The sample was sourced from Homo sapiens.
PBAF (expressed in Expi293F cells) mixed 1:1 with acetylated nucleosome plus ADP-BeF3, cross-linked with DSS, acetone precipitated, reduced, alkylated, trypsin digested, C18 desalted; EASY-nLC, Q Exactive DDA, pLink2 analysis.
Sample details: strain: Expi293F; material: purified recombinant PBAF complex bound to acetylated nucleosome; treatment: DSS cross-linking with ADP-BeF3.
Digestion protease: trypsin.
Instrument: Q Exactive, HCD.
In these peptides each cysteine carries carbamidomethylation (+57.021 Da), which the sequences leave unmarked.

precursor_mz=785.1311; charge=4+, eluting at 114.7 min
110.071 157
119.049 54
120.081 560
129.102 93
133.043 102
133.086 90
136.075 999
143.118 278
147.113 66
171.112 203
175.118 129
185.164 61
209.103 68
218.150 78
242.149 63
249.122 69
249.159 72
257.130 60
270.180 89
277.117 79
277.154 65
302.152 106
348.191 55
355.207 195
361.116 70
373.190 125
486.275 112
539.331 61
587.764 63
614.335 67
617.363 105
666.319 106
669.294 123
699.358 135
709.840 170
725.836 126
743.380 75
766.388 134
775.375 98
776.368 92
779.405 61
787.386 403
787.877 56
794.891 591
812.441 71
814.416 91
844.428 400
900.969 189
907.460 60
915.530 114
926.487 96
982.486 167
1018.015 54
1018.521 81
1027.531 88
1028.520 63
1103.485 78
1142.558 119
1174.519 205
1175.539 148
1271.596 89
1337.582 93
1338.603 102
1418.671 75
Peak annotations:
- y1 +K, 147.113
- y2 +A, 218.150
- y3 +H, 355.207
- y5 +AI, 539.331
- y6 +C, 699.358
- y7 +L, 812.441
- y8 +N, 926.487
- y9 +T, 1027.531
- y10 +D, 1142.558
- y11 +E, 1271.596
- y12 +F, 1418.671
- y12 2+, 709.840
- y13 2+ +L, 766.388
- y14 2+ +G, 794.891
- y15 2+ +V, 844.428
- y16 2+ +L, 900.969
- y18 2+ +AY, 1018.015
- y20 3+ +CE, 775.375
- b2 +AV, 171.112
- b3 +M, 302.152
- b4 +A, 373.190
- b5 +L, 486.275
- b6 +Q, 614.335
- b7 +E, 743.380
- b8 +A, 814.416
- b10 +CE, 1103.485
- b11 +A, 1174.519
- b12 +Y, 1337.582
- y1-H2O, 129.102
- a2, 143.118
- int HA, 209.103
- int LQ, 242.149
- int FE-CO, 249.122
- int YL-CO, 249.159
- int LVG, 270.180
- int FE, 277.117
- int YL, 277.154
- int AYL, 348.191
- int EAC, 361.116
- H immonium, 110.071
- F immonium, 120.081
- C(cam) immonium, 133.043
- Y immonium, 136.075
- y18 2+ isotope, 1018.521
Call: AVMALQEACEAYLVGLFEDTNLCAIHAK
Confidence: 99%
Formula: C137H217N35O43S3
Error: -2.5 ppm
Cleavages seen: 24 of 27
From protein: Histone H3.1 (H3C1, P68431)
Protein positions: 89-116
Termini: one end was not made by the enzyme